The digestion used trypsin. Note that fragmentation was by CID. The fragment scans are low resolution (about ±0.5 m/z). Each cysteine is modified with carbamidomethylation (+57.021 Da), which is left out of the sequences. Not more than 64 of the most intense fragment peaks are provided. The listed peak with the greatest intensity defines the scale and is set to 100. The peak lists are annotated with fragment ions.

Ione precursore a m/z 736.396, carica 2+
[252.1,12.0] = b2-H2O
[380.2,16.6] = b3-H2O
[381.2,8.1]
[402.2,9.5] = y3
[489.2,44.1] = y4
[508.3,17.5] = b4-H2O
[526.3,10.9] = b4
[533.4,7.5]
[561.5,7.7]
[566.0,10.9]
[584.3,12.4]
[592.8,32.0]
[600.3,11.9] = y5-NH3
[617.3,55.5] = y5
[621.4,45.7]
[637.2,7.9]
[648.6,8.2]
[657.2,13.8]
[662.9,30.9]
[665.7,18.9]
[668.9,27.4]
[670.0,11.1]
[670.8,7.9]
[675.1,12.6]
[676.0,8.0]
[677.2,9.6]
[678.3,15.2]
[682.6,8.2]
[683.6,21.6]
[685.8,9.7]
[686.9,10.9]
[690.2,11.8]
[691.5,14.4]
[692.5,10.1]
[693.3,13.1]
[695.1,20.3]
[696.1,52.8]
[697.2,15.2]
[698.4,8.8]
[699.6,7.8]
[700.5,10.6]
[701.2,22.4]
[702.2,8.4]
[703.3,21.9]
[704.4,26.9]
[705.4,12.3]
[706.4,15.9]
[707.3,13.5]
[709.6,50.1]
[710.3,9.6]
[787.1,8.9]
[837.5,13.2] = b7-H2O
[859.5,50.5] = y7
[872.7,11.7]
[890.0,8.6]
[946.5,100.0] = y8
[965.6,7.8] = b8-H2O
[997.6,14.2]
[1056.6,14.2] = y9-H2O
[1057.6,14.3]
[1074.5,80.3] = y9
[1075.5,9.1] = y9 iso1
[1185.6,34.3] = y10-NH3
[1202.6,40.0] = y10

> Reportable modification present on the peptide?
Modified: yes (formylation on the N-terminus).

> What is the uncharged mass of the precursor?
The calculation (m/z − 1.00728) × 2 returns 1470.777 Da.

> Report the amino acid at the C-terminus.
R = arginine.

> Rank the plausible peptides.
[+27.9949]-LKQQSELQSQVR 0.85

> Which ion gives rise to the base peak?
m/z 946.5 is labelled y8, which refers to the last 8 residues (SELQSQVR), charge 1+.